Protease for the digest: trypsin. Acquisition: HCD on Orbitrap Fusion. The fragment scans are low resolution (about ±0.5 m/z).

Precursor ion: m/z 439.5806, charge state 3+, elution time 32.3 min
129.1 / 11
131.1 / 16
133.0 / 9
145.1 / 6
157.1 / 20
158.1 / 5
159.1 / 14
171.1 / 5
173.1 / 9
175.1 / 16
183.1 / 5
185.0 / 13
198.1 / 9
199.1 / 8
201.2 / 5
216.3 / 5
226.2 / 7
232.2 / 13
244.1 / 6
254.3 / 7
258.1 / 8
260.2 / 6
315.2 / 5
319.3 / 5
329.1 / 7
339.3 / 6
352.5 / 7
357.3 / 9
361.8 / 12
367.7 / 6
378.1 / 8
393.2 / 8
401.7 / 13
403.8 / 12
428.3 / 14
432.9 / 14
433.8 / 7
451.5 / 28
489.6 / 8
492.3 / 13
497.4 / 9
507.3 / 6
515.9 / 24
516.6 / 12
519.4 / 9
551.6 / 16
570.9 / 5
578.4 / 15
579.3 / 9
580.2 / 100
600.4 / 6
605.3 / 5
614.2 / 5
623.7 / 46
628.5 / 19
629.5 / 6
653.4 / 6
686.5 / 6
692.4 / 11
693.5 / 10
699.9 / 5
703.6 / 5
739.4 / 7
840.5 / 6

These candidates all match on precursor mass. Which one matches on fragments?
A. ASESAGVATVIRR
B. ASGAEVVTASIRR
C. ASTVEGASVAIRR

Answer: B

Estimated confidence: firm
Ion assignments:
a2	131.1
y1-H2O	157.1
b2	159.1
y1	175.1
b3-H2O	198.1
b3	216.3
b6++	258.1
y6++	352.5
y7++	401.7
b10-H2O++	428.3
y8++	451.5
y9++	515.9
y10++	551.6
y11++	580.2
y12++	623.7